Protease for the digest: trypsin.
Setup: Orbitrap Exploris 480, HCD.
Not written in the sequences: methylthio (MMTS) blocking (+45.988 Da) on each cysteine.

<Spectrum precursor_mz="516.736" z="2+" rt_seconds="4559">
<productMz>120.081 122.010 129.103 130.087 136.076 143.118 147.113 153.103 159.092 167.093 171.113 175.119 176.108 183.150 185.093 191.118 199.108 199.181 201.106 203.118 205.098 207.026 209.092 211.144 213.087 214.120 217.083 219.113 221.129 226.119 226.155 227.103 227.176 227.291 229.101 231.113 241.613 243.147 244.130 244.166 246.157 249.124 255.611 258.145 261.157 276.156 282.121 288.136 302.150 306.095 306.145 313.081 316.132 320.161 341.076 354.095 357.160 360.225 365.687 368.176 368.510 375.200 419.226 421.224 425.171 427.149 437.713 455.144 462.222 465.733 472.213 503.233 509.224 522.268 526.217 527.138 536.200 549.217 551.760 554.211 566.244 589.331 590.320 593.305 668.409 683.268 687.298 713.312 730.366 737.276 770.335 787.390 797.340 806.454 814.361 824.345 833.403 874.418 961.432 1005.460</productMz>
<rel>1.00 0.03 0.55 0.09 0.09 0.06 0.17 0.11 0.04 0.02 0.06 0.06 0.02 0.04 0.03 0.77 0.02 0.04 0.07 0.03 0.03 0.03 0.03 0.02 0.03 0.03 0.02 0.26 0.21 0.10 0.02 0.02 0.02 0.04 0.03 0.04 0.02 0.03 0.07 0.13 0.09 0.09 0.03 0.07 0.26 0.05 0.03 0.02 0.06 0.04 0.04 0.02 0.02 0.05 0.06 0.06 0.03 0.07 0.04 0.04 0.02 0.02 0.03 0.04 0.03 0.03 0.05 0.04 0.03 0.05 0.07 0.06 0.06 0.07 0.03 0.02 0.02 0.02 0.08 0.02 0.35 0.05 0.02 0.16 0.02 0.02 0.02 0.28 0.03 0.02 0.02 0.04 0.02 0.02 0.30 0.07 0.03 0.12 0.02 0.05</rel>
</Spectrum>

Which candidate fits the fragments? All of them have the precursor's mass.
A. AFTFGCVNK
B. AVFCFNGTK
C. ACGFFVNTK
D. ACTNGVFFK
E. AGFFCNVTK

Candidate A.

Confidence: 0.99
Ion assignments: {"120.081": "immonium F", "129.103": "y1-H2O", "130.087": "y1-NH3", "147.113": "y1", "191.118": "a2", "205.098": "FG internal", "207.026": "GC internal", "214.120": "VN internal", "219.113": "b2", "221.129": "FT-CO internal", "231.113": "FT-H2O internal", "243.147": "y2-H2O", "244.130": "y2-NH3", "249.124": "FT internal", "261.157": "y2", "288.136": "TFG-H2O internal", "302.150": "b3-H2O", "306.095": "GCV internal", "306.145": "TFG internal", "320.161": "b3", "354.095": "FGC internal", "357.160": "y6++", "360.225": "y3", "455.144": "TFGC internal", "472.213": "y8-H2O++", "509.224": "y4", "549.217": "y5-NH3", "566.244": "y5", "713.312": "y6", "797.340": "y7-NH3", "814.361": "y7", "961.432": "y8"}